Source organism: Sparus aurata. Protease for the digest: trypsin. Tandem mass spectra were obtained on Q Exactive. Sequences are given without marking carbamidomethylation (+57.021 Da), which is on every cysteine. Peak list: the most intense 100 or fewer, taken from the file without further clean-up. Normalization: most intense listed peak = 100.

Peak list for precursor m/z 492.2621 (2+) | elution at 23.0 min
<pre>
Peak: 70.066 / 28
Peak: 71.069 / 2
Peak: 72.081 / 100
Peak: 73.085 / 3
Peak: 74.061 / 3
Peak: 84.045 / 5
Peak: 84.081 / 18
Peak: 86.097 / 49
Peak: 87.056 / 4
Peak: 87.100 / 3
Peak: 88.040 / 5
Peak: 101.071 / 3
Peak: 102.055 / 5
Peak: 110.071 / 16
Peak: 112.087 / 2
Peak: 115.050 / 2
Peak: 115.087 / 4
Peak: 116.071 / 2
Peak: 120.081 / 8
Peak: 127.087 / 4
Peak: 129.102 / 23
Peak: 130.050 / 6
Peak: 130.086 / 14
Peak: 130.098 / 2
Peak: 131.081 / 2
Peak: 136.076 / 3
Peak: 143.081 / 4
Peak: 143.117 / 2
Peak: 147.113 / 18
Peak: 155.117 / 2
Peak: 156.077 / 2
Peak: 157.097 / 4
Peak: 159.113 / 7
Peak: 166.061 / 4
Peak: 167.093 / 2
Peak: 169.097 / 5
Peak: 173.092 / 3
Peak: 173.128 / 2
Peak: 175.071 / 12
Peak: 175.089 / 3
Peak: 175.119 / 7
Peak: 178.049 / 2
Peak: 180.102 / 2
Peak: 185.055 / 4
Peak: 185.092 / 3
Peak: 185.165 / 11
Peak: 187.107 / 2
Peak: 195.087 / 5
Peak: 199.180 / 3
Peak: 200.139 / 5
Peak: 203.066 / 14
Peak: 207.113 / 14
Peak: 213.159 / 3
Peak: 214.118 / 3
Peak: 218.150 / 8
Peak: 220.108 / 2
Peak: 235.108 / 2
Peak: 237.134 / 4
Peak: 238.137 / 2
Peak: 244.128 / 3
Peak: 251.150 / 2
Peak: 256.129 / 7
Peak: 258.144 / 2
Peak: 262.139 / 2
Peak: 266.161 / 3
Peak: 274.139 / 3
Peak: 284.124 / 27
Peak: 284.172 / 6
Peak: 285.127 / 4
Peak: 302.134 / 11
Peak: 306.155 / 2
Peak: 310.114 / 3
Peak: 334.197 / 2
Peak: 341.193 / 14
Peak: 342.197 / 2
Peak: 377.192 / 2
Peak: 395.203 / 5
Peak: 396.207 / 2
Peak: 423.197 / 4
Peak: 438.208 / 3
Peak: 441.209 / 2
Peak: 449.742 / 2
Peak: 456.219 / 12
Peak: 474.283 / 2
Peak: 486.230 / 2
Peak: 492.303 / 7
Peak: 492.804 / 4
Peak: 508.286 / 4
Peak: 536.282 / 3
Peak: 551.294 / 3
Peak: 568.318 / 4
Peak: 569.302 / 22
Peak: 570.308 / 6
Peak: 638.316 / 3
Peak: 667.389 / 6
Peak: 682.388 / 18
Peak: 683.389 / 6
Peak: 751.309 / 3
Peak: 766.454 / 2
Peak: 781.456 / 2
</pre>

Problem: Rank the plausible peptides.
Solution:
  DSVIIDGHK (very strong)

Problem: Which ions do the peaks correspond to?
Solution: [(72.081, "immonium V"), (86.097, "immonium L/I"), (284.124, "b3-H2O"), (129.102, "y1-H2O"), (569.302, "y5"), (84.081, "immonium K-NH3"), (147.113, "y1"), (682.388, "y6"), (110.071, "immonium H"), (341.193, "y3"), (130.086, "y1-NH3"), (203.066, "b2"), (175.071, "a2"), (456.219, "y4"), (185.165, "int(VI-CO)"), (302.134, "b3"), (159.113, "int(SV-CO)"), (570.308, "y5 13C"), (683.389, "y6 13C"), (284.172, "y2"), (195.087, "int(GH)"), (169.097, "int(SV-H2O)"), (88.040, "a1"), (185.055, "b2-H2O"), (423.197, "int(IDGH)"), (285.127, "b3-H2O 13C"), (266.161, "y2-H2O"), (73.085, "immonium V 13C"), (310.114, "int(DGH)"), (213.159, "int(VI)"), (551.294, "y5-H2O"), (87.100, "immonium L/I 13C"), (274.139, "a3"), (438.208, "y4-H2O"), (187.107, "int(SV)"), (781.456, "y7"), (167.093, "int(GH-CO)"), (342.197, "y3 13C")]

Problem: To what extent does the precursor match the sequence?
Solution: The error is +1.3 ppm, given a calculated m/z of 492.2615.

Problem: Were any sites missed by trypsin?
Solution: There are none.

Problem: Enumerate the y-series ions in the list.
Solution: y1, y2, y3, y4, y5, y6 and y7.